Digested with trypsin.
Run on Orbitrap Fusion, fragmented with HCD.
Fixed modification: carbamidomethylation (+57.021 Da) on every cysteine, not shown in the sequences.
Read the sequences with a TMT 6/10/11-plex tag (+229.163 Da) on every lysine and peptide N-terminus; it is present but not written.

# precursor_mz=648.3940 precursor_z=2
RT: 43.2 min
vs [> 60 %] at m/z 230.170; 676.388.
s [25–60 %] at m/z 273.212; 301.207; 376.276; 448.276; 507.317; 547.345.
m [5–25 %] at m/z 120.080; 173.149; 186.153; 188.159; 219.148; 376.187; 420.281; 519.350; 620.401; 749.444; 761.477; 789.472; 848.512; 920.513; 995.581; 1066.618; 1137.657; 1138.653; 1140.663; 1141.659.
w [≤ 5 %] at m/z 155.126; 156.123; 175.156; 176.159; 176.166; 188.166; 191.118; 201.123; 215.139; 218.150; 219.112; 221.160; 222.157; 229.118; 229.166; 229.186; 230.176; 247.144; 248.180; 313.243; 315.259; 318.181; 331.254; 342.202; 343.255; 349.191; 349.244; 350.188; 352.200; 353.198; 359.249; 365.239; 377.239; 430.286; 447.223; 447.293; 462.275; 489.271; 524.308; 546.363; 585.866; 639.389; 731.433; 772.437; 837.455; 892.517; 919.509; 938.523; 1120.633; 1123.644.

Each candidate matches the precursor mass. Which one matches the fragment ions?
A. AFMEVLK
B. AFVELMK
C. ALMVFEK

The answer is AFVELMK, option B.

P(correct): 0.99
Labelled peaks:
- 230.170: cleaved tag
- 676.388: b4
- 448.276: b2
- 301.207: b1
- 376.276: y1
- 547.345: b3
- 273.212: a1
- 507.317: y2
- 789.472: b5
- 620.401: y3
- 749.444: y4
- 420.281: a2
- 519.350: a3
- 848.512: y5
- 995.581: y6
- 120.080: Imm-F
- 920.513: b6
- 219.148: int(FV-CO)
- 376.187: int(FVE)
- 761.477: a5
- 247.144: int(FV)
- 731.433: y4-H2O
- 229.118: int(VE)
- 489.271: int(FVEL)
- 892.517: a6
- 342.202: int(VEL)
- 201.123: int(VE-CO)
- 359.249: y1-NH3
- 639.389: prec-H2O 2+